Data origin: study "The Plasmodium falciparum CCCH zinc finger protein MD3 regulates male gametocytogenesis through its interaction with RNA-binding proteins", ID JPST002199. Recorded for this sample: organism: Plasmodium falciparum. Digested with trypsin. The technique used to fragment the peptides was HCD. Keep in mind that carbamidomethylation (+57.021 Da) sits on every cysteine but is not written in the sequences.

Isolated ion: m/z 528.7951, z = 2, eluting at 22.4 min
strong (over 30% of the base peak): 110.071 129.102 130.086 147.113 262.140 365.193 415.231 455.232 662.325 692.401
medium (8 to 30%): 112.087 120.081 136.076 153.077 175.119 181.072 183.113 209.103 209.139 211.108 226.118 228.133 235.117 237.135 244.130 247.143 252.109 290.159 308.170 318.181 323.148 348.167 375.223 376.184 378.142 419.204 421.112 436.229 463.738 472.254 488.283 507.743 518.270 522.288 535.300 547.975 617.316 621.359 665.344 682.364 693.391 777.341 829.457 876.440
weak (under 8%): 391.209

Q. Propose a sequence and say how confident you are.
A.
1) LNHAVFIDK: 0.99

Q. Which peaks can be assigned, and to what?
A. {"110.071": "H immonium", "120.081": "F immonium", "129.102": "y1-H2O", "130.086": "y1-NH3", "147.113": "y1", "209.103": "internal HA", "211.108": "b2-NH3", "228.133": "b2", "244.130": "y2-H2O", "247.143": "internal VF", "252.109": "internal NH", "262.140": "y2", "308.170": "internal HAV", "318.181": "internal AVF", "323.148": "internal NHA", "348.167": "b3-NH3", "365.193": "b3", "375.223": "y3", "376.184": "internal FID", "415.231": "y7²⁺", "419.204": "b4-NH3", "436.229": "b4", "463.738": "y8-NH3²⁺", "472.254": "y8²⁺", "518.270": "b5-NH3", "522.288": "y4", "535.300": "b5", "621.359": "y5", "665.344": "b6-NH3", "682.364": "b6", "692.401": "y6", "829.457": "y7"}

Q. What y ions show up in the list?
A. y1, y2, y3, y4, y5, y6, y7 and y8.

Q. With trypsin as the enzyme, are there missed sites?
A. No, none.

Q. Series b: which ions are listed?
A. b2, b3, b4, b5 and b6.